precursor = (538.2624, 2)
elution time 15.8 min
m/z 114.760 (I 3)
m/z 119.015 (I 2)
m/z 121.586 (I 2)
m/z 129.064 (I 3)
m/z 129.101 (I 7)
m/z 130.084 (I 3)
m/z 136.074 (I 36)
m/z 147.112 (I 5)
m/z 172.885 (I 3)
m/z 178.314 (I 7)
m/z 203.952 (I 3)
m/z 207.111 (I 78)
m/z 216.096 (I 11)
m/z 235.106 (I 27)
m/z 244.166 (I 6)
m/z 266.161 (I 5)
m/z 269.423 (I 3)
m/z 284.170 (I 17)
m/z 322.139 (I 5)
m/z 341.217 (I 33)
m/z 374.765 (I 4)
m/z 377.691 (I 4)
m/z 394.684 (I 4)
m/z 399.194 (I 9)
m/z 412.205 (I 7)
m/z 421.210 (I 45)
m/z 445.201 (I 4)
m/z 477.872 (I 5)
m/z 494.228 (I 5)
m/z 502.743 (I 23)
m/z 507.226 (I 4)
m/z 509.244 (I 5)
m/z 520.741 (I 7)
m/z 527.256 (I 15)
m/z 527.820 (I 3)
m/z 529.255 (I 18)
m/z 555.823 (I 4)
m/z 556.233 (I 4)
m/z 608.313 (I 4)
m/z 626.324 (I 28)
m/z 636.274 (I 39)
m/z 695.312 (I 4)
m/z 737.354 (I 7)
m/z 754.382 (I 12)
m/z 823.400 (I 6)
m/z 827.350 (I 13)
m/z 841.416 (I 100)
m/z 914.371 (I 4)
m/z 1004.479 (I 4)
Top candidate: AYSQVQDHK (prob. 0.99)
Elemental formula: C46H70N14O16; Precursor error: +0.8 ppm; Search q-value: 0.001; Observed mass: 1074.510 Da; Peptide ends: one end was not made by the enzyme
Marked peaks: 129.101 -> y1-H2O, 130.084 -> y1-NH3, 136.074 -> imm(Y), 147.112 -> y1, 207.111 -> a2, 216.096 -> int(SQ), 235.106 -> b2, 266.161 -> y2-H2O, 284.170 -> y2, 322.139 -> b3, 377.691 -> y6++, 399.194 -> y3, 412.205 -> y7-H2O++, 421.210 -> y7++, 494.228 -> y8-NH3++, 502.743 -> y8++, 509.244 -> y4-H2O, 527.256 -> y4, 529.255 -> precursor-H2O++, 608.313 -> y5-H2O, 626.324 -> y5, 737.354 -> y6-NH3, 754.382 -> y6, 823.400 -> y7-H2O, 841.416 -> y7, 1004.479 -> y8

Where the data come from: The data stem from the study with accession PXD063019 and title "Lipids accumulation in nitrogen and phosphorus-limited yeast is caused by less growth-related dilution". Organisms in this study: Yarrowia lipolytica and Rhodotorula toruloides. Sample details: strain: IFO0880; material: cells; method: label-free data-dependent acquisition, Orbitrap Fusion Lumos. The protease here was trypsin. The fragments were produced by HCD.